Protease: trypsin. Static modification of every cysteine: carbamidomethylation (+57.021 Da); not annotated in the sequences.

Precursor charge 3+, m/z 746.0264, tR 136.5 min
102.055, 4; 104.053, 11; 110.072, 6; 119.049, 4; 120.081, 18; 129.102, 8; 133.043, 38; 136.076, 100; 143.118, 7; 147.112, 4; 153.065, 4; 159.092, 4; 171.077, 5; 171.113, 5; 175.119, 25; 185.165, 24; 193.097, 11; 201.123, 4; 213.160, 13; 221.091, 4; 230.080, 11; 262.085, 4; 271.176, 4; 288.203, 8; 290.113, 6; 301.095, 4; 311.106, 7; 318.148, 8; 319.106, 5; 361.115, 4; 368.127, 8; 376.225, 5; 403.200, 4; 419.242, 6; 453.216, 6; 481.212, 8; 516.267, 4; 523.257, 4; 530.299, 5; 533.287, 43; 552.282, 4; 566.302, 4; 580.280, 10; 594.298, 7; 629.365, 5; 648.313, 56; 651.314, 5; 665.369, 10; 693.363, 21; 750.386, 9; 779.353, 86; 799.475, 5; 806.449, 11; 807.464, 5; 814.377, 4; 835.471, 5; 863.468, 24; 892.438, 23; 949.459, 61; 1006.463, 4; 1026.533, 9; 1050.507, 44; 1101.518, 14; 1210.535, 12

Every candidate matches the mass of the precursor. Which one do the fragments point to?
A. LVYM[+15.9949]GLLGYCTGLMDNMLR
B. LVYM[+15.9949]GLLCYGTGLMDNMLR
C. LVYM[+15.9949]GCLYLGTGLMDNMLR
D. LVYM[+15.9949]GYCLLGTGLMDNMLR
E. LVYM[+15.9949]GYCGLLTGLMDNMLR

A, which is LVYM[+15.9949]GLLGYCTGLMDNMLR. The b and y ion matches total 18 for A, 15 for B, 13 for C, 13 for D and 13 for E.

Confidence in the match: 99%
Marked peaks:
104.053,Imm-M
133.043,Imm-C(cam)
136.076,Imm-Y
143.118,GL-CO internal
171.113,GL internal
175.119,y1
185.165,a2
193.097,GY-CO internal
213.160,b2
221.091,GY internal
262.085,CT internal
271.176,y2-NH3
288.203,y2
301.095,CTG-H2O internal
311.106,YM[+15.9949] internal
318.148,M[+15.9949]GL internal
319.106,CTG internal
361.115,MDN internal
368.127,YM[+15.9949]G internal
376.225,b3
403.200,TGLM internal
419.242,y3
481.212,YM[+15.9949]GL internal
523.257,b4
533.287,y4
552.282,a5
580.280,b5
629.365,b6-CH4SO
648.313,y5
665.369,a6
693.363,b6
779.353,y6
799.475,b8-CH4SO
806.449,b7
835.471,a8
863.468,b8
892.438,y7
949.459,y8
1026.533,b9
1050.507,y9
1210.535,y10